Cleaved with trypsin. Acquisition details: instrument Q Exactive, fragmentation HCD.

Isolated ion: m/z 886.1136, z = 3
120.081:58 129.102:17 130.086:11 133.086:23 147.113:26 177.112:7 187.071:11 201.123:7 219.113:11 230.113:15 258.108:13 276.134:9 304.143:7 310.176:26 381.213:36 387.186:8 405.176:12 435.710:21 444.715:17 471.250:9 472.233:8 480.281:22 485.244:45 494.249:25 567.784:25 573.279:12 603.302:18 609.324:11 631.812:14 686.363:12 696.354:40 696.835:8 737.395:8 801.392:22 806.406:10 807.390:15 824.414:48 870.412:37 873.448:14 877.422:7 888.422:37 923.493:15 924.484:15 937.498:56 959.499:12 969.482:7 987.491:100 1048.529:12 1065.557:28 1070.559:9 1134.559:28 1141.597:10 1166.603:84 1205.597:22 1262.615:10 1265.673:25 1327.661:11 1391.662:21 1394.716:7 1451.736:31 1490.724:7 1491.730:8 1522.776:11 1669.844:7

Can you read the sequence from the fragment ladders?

The precursor at m/z 886.1136 with charge 3+ has a neutral mass of 2655.319 Da.

Stepping through the y ions from the C-terminus, beginning from water plus a proton (19.018):
y1 147.113: +128.095 = K
y2 310.176: +163.063 = Y
y3 381.213: +71.037 = A
y4 480.281: +99.068 = V
y5 609.324: +129.043 = E
y6 696.354: +87.030 = S
y7 824.414: +128.060 = Q
y8 937.498: +113.084 = L/I
y9 1065.557: +128.059 = Q
y10 1166.603: +101.046 = T
y11 1265.673: +99.070 = V
y12 1394.716: +129.043 = E
y13 1451.736: +57.020 = G
y14 1522.776: +71.040 = A
y15 1669.844: +147.068 = F
Delta mass, final y ion to intact peptide (MH+): 986.48 = an unassigned stretch

From a start of one proton (1.007), the b ions read from the N-terminal end:
b2 304.143: +303.136 = tentatively M(+15.99) + R, order unknown
b4 472.233: +168.090 = tentatively A + P, order unknown
b5 573.279: +101.046 = T
b6 686.363: +113.084 = L/I
b7 801.392: +115.029 = D
b8 888.422: +87.030 = S
b9 987.491: +99.069 = V
b10 1134.559: +147.068 = F
b11 1205.597: +71.038 = A
b12 1262.615: +57.018 = G
b13 1391.662: +129.047 = E
b14 1490.724: +99.062 = V

The steps fix <303.136><168.090>TLDSVFAGEVTQLQSEVAYK, where a mass stands for residues that they leave open. Any L could be I.

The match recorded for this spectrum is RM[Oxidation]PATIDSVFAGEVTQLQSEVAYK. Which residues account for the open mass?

Gap 303.136 -> RM[Oxidation] (303.137)
Gap 168.090 -> PA (168.090)
The whole peptide comes to 2655.321 Da, against 2655.319 measured.

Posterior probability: 99%
Annotated peaks: 987.491 = b9, 1166.603 = y10, 120.081 = imm(F), 937.498 = y8, 824.414 = y7, 485.244 = b9-H2O^2, 696.354 = y6, 870.412 = b8-H2O, 888.422 = b8, 381.213 = y3, 1451.736 = y13, 1134.559 = b10, 1065.557 = y9, 310.176 = y2, 147.113 = y1, 567.784 = b10^2, 1265.673 = y11, 494.249 = b9^2, 801.392 = b7, 1205.597 = b11, 480.281 = y4, 435.710 = b8-H2O^2, 1391.662 = b13, 603.302 = b11^2, 129.102 = y1-H2O, 444.715 = b8^2, 923.493 = b9-CH4SO, 230.113 = internal TQ, 807.390 = y7-NH3, 631.812 = b12^2, 258.108 = internal AGE, 959.499 = a9, 686.363 = b6, 573.279 = b5, 1048.529 = y9-NH3, 405.176 = internal FAGE, 1327.661 = b13-CH4SO, 130.086 = y1-NH3, 1522.776 = y14, 609.324 = y5, 187.071 = internal GE, 219.113 = internal FA, 1141.597 = b11-CH4SO, 1262.615 = b12, 806.406 = y7-H2O, 276.134 = internal FAG, 1070.559 = b10-CH4SO, 1491.730 = b14+i, 472.233 = b4, 737.395 = b7-CH4SO, 387.186 = internal GEVT, 1490.724 = b14, 969.482 = b9-H2O, 304.143 = b2, 1394.716 = y12, 201.123 = internal VT, 1669.844 = y15